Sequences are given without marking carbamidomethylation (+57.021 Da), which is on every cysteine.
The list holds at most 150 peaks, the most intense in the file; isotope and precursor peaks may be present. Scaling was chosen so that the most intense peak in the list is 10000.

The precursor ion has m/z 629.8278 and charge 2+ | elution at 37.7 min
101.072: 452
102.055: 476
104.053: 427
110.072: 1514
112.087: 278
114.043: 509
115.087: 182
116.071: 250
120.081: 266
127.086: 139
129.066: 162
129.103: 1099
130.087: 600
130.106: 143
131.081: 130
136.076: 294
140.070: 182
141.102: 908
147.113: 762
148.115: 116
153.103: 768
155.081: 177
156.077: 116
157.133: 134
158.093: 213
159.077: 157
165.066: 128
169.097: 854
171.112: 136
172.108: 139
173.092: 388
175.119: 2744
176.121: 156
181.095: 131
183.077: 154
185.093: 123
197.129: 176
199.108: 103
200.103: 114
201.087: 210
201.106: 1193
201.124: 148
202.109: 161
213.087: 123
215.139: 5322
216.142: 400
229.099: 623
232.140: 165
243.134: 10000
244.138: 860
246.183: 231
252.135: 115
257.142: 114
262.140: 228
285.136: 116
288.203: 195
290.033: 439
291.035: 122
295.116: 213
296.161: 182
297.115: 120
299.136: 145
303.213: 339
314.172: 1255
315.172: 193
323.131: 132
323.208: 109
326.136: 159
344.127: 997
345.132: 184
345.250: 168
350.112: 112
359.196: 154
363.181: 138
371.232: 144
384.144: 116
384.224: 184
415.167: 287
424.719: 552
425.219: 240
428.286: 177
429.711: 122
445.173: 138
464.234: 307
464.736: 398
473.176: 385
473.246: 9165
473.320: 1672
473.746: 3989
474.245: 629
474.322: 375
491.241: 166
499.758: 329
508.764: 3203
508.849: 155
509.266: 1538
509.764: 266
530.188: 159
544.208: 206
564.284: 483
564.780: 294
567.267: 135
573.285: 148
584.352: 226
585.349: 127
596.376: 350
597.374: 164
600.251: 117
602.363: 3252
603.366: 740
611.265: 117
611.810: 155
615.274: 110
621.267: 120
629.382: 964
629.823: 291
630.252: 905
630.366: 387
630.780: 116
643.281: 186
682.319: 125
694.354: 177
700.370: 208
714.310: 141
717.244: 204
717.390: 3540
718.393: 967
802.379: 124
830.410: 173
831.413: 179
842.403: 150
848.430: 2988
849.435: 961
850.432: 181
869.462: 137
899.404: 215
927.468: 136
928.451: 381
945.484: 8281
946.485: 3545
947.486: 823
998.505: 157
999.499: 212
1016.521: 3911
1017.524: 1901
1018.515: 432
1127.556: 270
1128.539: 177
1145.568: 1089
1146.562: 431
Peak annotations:
- y1, 175.119
- y2, 303.213
- y4, 473.320
- y5, 602.363
- y6, 717.390
- y6 2+, 359.196
- y7, 848.430
- y7 2+, 424.719
- y8, 945.484
- y8 2+, 473.246
- y9, 1016.521
- y9 2+, 508.764
- y10, 1145.568
- y10 2+, 573.285
- b2, 243.134
- b3, 314.172
- y1-NH3, 158.093
- y5-H2O, 584.352
- y6-NH3, 700.370
- y8-H2O, 927.468
- y8-NH3, 928.451
- y8-NH3 2+, 464.736
- y9-H2O, 998.505
- y9-NH3, 999.499
- y9-H2O 2+, 499.758
- y10-H2O, 1127.556
- y10-NH3, 1128.539
- y10-H2O 2+, 564.284
- b3-H2O, 296.161
- a2, 215.139
- int. AP-CO, 141.102
- int. AP, 169.097
- int. GL, 171.112
- int. EA-CO, 173.092
- int. EA-H2O, 183.077
- int. EA, 201.087
- int. PM-CO, 201.106
- int. PM, 229.099
- int. PMD, 344.127
- int. APMD, 415.167
- int. PMDEG, 530.188
- int. PMDEGL, 643.281
- Imm-E, 102.055
- Imm-M, 104.053
- Imm-R-NH3, 112.087
- y1 M+1, 176.121
- int. PM-CO M+1, 202.109
- a2 M+1, 216.142
- b2 M+1, 244.138
- b3 M+1, 315.172
- int. PMD M+1, 345.132
- y7 2+ M+1, 425.219
- y8 2+ M+1, 473.746
- y8 2+ M+2, 474.245
- y4 M+1, 474.322
- y9 2+ M+1, 509.266
- y9 2+ M+2, 509.764
- y5 M+1, 603.366
- y6 M+1, 718.393
- y7 M+1, 849.435
- y7 M+2, 850.432
- y8 M+1, 946.485
- y8 M+2, 947.486
- y9 M+1, 1017.524
- y10 M+1, 1146.562
Suggested sequence: IEAPMDEGLKR
Assignment confidence: 0.99
Other candidates: n/a
Formula: C53H91N15O18S; Theoretical neutral mass: 1257.6387 Da; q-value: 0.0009; Residues whose order the peaks leave open: G8-L9

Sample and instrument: The proteins were cleaved with trypsin. Precursors were fragmented using HCD; instrument: Q Exactive HF.